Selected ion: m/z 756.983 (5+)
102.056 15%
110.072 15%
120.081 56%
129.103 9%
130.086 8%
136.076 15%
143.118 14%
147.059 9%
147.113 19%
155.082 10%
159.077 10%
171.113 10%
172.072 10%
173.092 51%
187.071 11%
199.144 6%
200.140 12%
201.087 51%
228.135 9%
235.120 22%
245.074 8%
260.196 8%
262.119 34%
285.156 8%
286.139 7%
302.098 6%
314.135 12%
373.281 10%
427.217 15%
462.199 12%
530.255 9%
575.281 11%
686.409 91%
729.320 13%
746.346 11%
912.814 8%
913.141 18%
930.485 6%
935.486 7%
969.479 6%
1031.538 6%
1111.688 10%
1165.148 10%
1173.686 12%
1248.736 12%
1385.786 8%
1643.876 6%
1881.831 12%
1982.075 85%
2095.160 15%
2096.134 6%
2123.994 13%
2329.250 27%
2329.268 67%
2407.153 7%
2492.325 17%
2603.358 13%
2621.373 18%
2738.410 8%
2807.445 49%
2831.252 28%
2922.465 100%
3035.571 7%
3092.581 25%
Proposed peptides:
#1 AEFNLNGLDADEYPHLPQIEEHHAIQIPTDLLK [99%]
Matched intensity: 86%; Backbone bonds with an ion: 21 of 32; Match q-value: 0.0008; Protein: Beta sliding clamp (dnaN, P05649); Residues: 111-143; Species: Bacillus subtilis; Measured neutral mass: 3779.879 Da; Order not shown by the fragments: A1-E2, F3-N4, P14-H15, P17-I19, A24-I27, P28-D30
Identified fragments: 102.056 (imm(E)), 110.072 (imm(H)), 120.081 (imm(F)), 129.103 (y1-18), 130.086 (y1-17), 136.076 (imm(Y)), 143.118 (internal-GL-28), 147.113 (y1), 159.077 (internal-DA-28), 171.113 (internal-GL), 172.072 (internal-NG), 173.092 (a2), 187.071 (internal-DA), 200.140 (internal-NL-28), 201.087 (b2), 228.135 (internal-NL), 235.120 (internal-PH), 260.196 (y2), 262.119 (internal-FN), 285.156 (internal-LNG), 286.139 (internal-GLD), 302.098 (internal-DAD), 314.135 (internal-PTD), 373.281 (y3), 427.217 (internal-IPTD), 462.199 (b4), 575.281 (b5), 686.409 (y6), 729.320 (b7-17), 746.346 (b7), 912.814 (y23^3), 913.141 (y23^3 M+1), 1031.538 (y27^3), 1111.688 (y10), 1165.148 (y20^2), 1248.736 (y11), 1385.786 (y12), 1643.876 (y14), 1982.075 (y17), 2095.160 (y18), 2329.268 (y20), 2492.325 (y21), 2603.358 (y22-18), 2621.373 (y22), 2807.445 (y24), 2922.465 (y25), 3035.571 (y26), 3092.581 (y27)

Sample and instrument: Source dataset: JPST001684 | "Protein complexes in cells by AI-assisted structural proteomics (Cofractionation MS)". Sample origin: Bacillus subtilis subsp. subtilis str. 168. Sample details: strain: 168. The proteins were cleaved with trypsin. These spectra were measured on Q Exactive.